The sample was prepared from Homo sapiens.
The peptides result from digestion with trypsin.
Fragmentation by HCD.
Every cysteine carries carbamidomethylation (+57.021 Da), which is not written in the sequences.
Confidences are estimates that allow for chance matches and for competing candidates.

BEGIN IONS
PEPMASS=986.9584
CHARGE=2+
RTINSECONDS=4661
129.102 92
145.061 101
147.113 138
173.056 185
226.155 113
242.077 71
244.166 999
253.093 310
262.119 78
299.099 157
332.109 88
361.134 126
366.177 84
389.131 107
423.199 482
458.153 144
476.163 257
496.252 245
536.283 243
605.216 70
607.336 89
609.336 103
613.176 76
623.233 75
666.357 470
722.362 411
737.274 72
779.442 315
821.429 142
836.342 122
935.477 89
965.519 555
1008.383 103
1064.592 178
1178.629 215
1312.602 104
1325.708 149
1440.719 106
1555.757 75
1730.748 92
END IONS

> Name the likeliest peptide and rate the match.
(+43.01)-ESGTDDFNVWIGLHDPK
Assignment confidence: confident, 99%

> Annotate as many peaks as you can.
147.11 y1+; 244.17 y2+; 496.25 y4+; 609.34 y5+; 666.36 y6+; 779.44 y7+; 965.52 y8+; 1064.59 y9+; 1178.63 y10+; 1325.71 y11+; 1440.72 y12+; 1555.76 y13+; 173.06 b1+; 1008.38 b9+; 129.10 y1-H2O+; 226.16 y2-H2O+; 242.08 b2-H2O+; 299.10 b3-H2O+; 145.06 a1+; 253.09 int HD; 262.12 int FN; 332.11 int TDD; 361.13 int SGTD; 366.18 int LHD; 389.13 int GTDD; 423.20 int GLHD

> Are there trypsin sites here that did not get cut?
The peptide contains none.

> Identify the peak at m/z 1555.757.
m/z 1555.757 is due to y13+, that is, the last 13 residues (DDFNVWIGLHDPK), charge 1+.

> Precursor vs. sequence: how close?
A theoretical m/z of 986.9554 puts the error at +3.0 ppm.